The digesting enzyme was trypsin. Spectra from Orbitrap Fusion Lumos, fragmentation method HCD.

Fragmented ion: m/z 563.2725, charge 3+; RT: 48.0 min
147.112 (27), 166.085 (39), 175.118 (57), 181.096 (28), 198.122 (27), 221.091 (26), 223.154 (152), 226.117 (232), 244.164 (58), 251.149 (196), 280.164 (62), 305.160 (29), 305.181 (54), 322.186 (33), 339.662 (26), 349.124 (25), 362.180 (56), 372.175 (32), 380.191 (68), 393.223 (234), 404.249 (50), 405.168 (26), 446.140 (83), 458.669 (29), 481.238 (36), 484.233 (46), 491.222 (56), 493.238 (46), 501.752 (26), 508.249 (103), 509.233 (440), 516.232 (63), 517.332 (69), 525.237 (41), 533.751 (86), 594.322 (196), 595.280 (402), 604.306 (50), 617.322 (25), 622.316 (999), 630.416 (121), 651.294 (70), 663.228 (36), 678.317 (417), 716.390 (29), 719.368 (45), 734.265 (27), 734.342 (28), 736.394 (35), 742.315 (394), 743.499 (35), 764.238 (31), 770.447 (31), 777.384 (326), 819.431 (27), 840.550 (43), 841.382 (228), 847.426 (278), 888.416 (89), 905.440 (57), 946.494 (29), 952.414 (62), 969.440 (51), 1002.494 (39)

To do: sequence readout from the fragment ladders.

With m/z 563.2725 and charge 3+, the precursor has a neutral mass of 1686.796 Da.

Starting from water plus a proton (19.018), the y series reads from the C-terminus:
y1 175.118: +156.100 = R
y2 322.186: +147.068 = F
y3 393.223: +71.037 = A
y4 508.249: +115.026 = D
y5 595.280: +87.031 = S
y6 742.315: +147.035 = M(+15.99)
y7 841.382: +99.067 = V
y8 969.440: +128.058 = Q
Interval from the last y ion to the full peptide (MH+): 718.36 = an open gap

The b ions, taken from the N-terminus, build up from a proton (1.007):
b2 251.149: +250.142 = a gap that fits H + L/I (order open)
b3 380.191: +129.042 = E
b4 509.233: +129.042 = E
b5 622.316: +113.083 = L/I
b6 719.368: +97.052 = P
b7 847.426: +128.058 = Q
b8 946.494: +99.068 = V

These singly charged ions give only part of the sequence: {250.142}EELPQVM[+15.9949]SDAFR. L = Leu or Ile.

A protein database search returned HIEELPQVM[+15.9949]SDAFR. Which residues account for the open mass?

250.142: HI, 250.143 by calculation
Peptide mass: 1686.804 Da (calculated).

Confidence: 99%
Ion assignments:
y1 175.118
y2 322.186
y3 393.223
y4 508.249
y5 595.280
y6 742.315
y7 841.382
y8 969.440
y9(2+) 533.751
b2 251.149
b3 380.191
b4 509.233
b5 622.316
b6 719.368
b7 847.426
b8 946.494
y2-NH3 305.160
y6-CH4SO 678.317
y7-CH4SO 777.384
y8-CH4SO 905.440
y8-NH3 952.414
y9-CH4SO 1002.494
y9-CH4SO(2+) 501.752
y9-NH3(2+) 525.237
b3-H2O 362.180
b4-H2O 491.222
b5-H2O 604.306
a2 223.154
a4 481.238
a5 594.322
a7 819.431
int(PQ-CO) 198.122
int(PQ) 226.117
int(IEE) 372.175